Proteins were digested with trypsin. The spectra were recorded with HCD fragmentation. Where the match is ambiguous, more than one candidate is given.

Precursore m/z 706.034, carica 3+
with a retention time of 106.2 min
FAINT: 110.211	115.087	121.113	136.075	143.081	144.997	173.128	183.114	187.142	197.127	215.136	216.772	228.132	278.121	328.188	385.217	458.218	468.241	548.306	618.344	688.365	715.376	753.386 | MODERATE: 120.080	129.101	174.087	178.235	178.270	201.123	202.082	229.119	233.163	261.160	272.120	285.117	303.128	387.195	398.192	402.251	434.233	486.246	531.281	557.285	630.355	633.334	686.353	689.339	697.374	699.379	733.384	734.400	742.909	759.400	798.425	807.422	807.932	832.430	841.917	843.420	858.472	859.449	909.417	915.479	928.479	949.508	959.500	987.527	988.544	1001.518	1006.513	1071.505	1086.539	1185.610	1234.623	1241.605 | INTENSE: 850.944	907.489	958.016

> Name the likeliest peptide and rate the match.
NSTLSEIRDIEVEVENLR (very strong)

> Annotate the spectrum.
402.251 (y3); 531.281 (y4); 630.355 (y5); 759.400 (y6); 858.472 (y7); 987.527 (y8); 686.353 (y11++); 742.909 (y12++); 807.422 (y13++); 850.944 (y14++); 907.489 (y15++); 958.016 (y16++); 1001.518 (y17++); 202.082 (b2); 303.128 (b3); 385.217 (y3-NH3); 734.400 (y12-NH3++); 798.425 (y13-H2O++); 949.508 (y16-NH3++); 285.117 (b3-H2O); 1241.605 (b11-NH3); 174.087 (a2); 173.128 (int LS-CO); 183.114 (int LS-H2O); 201.123 (int LS); 228.132 (int NL); 229.119 (int DI); 328.188 (int VEV)

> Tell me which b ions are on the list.
b2 and b3.

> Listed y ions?
y3, y4, y5, y6, y7, y8, y11, y12, y13, y14, y15, y16 and y17.

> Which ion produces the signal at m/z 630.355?
The peak at m/z 630.355 is y5: the last 5 residues (VENLR), charge 1+.